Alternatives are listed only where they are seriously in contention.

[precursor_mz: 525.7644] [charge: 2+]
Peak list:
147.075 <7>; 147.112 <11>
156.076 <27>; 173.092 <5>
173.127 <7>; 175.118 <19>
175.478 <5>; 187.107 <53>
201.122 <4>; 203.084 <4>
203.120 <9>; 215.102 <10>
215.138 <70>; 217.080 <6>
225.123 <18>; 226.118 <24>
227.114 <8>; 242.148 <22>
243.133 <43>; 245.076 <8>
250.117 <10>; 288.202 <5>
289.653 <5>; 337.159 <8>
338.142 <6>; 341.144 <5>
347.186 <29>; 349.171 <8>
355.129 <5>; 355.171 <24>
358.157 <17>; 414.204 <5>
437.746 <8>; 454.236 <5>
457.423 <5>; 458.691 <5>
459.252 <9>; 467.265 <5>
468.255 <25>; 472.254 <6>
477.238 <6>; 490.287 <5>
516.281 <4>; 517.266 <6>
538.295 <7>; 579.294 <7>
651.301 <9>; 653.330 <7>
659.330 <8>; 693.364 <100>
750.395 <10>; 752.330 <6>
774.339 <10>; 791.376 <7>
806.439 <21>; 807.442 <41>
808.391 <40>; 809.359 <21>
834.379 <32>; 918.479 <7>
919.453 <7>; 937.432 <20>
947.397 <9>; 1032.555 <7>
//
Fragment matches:
- y1 +H, 156.076
- y2 +A, 227.114
- y3 +Q, 355.171
- y4 +I, 468.255
- y6 +PQ, 693.364
- y6(2+), 347.186
- y7 +D, 808.391
- y8 +E, 937.432
- b2 +IE, 243.133
- b3 +D, 358.157
- y3-H2O, 337.159
- y3-NH3, 338.142
- y4-NH3(2+), 226.118
- b2-H2O, 225.123
- a2, 215.138
- int(ED-CO), 217.080
- int(QI), 242.148
- int(ED), 245.076
- int(DPQ), 341.144
- int(PQIQA), 538.295
Peptide call: IEDPQIQAH - 99%
PTMs: none | Precursor mass error: +0.1 ppm | Matched intensity: 53% | Cleavages seen: 7 of 8 | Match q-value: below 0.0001 | Source protein: Mediator of RNA polymerase II transcription subunit 17 (MED17, Q9NVC6) | Residues: 455-463 | Organism: Homo sapiens | Precursor neutral mass: 1049.514 Da | Stretches of unproven order: P4-Q5

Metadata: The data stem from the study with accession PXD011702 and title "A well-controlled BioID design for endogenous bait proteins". The biological material was derived from Homo sapiens. The sample: strain: HCT116; material: cells; treatment: doxorubicin and biotin; dose: doxorubicin 1 µM; biotin 50 µM; time: 24 h; medium: McCoy's 5A with dialyzed FBS; extract: streptavidin enrichment of biotinylated proteins. Protease: trypsin. Instrument | Q Exactive. Charge deconvolution was applied to those fragments whose charge was readable.